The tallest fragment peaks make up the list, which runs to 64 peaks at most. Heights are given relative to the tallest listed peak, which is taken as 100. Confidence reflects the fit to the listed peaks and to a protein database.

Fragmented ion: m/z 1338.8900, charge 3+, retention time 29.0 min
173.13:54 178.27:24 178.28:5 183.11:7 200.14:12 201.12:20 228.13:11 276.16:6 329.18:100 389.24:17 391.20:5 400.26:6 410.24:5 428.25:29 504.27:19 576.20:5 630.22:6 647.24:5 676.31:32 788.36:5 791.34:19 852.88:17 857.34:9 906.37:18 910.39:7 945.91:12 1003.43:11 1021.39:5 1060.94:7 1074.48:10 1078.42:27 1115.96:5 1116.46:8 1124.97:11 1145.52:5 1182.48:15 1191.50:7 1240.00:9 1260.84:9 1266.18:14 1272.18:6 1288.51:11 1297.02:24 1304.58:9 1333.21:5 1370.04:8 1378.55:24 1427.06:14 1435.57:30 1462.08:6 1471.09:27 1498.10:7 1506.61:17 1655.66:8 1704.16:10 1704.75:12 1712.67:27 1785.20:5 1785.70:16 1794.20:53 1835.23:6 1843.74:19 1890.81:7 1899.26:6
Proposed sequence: SIQVYNSNN(-nh3)AANYNDDQDDADERDLLGDDDGDDLEK
P(correct): 35%
Next best: SIQVYNSN(-nh3)NAANYNDDQDDADERDLLGDDDGDDLEK (35%); another sequence or form (30%)
Explained peaks for the leading candidate:
173.13  a2
183.11  b2-H2O
200.14  internal-QV-CO
201.12  b2
228.13  internal-QV
276.16  y2
329.18  b3
389.24  y3
391.20  internal-QVY
400.26  a4
410.24  b4-H2O
428.25  b4
504.27  y4
676.31  y6
788.36  y14^2+
791.34  y7
852.88  y15^2+
906.37  y8
910.39  y16^2+
945.91  y17^2+
1003.43  y18^2+
1021.39  y9
1060.94  y19^2+
1074.48  b10
1078.42  y10
1115.96  y20-H2O^2+
1116.46  y20-NH3^2+
1124.97  y20^2+
1145.52  b11
1182.48  y21^2+
1191.50  y11
1240.00  y22^2+
1272.18  y34^3+
1288.51  y23-NH3^2+
1297.02  y23^2+
1304.58  y12
1333.21  parent-NH3^3+
1370.04  y24-NH3^2+
1378.55  y24^2+
1427.06  y25-NH3^2+
1435.57  y25^2+
1462.08  y26-H2O^2+
1471.09  y26^2+
1498.10  y27-NH3^2+
1506.61  y27^2+
1655.66  y30^2+
1704.16  y31-NH3^2+
1704.75  y15
1712.67  y31^2+
1785.20  y32-H2O^2+
1785.70  y32-NH3^2+
1794.20  y32^2+
1835.23  y33-NH3^2+
1843.74  y33^2+
1890.81  y17
1899.26  y34-NH3^2+

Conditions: The sample analysed here came from Saccharomyces cerevisiae. Peptides were produced with trypsin as the protease. The spectra were recorded on Orbitrap Fusion Lumos.